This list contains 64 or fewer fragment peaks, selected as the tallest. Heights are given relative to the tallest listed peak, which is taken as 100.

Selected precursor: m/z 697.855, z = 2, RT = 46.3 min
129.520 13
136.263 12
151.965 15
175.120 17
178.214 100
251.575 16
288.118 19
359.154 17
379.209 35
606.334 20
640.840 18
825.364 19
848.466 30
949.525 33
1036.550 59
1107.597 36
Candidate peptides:
#1 GTEASTK(gg)NIFGR (99%)
Modified residues: a diglycine remnant of ubiquitin on K7; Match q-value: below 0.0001; Species: Homo sapiens; Order not fixed by the main ion series: G1-E3, N8-I9, F10-G11
Peak labels: 175.12 y1; 379.21 y3; 606.33 y5; 848.47 y6; 949.53 y7; 1036.55 y8; 1107.60 y9; 288.12 b3; 359.15 b4

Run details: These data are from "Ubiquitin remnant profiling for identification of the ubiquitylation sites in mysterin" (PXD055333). The sample material stems from Homo sapiens. Recorded for this sample: strain: HEK293T; material: cells; genotype: mysterin RING finger mutant (H4014N) overexpression; extract: K-ε-GG ubiquitin remnant peptide enrichment. Enzymatic digestion was performed using trypsin. Instrument: Orbitrap Fusion Lumos (fragmentation by HCD).